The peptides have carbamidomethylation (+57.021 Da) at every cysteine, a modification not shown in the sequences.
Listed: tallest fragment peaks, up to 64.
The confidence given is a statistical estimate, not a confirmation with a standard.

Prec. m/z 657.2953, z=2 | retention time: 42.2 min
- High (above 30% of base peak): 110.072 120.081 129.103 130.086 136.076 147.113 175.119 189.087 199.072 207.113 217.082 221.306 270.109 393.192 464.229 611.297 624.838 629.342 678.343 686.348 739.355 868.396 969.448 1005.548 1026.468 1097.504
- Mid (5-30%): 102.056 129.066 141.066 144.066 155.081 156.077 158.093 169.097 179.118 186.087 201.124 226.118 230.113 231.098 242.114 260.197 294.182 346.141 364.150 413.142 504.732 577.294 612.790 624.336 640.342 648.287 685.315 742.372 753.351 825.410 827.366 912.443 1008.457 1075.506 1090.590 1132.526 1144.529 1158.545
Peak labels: y1 +R 175.119, y3 +SM 393.192, y4 +A 464.229, y5 +F 611.297, y6 +Q 739.355, y7 +E 868.396, y8 +T 969.448, y9 +G 1026.468, y10 +A 1097.504, b2 +DT 217.082, y1-NH3 158.093, y9-H2O 1008.457, y9-H2O++ 504.732, b2-H2O 199.072, b3-H2O 270.109, a2 189.087, parent-H2O++ 648.287, internal AG 129.066, internal TAG 230.113, internal TE 231.098, Imm-E 102.056, Imm-F 120.081
Possible identities:
#1 DTAGTEQFASMR - 99%
PTMs: none
Chemical formula: C53H84N16O21S
Calculated mass: 1312.5718 Da
Mass error: +3.3 ppm
Matched intensity: 44%

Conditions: The sample under study is from Homo sapiens. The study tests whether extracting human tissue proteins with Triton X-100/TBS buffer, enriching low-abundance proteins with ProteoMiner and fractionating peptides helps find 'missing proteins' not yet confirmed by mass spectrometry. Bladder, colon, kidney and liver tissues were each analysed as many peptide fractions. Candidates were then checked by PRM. The sample: material: bladder tissue; method: LC-MS/MS, Q Exactive HF. Fragment ions were generated by HCD.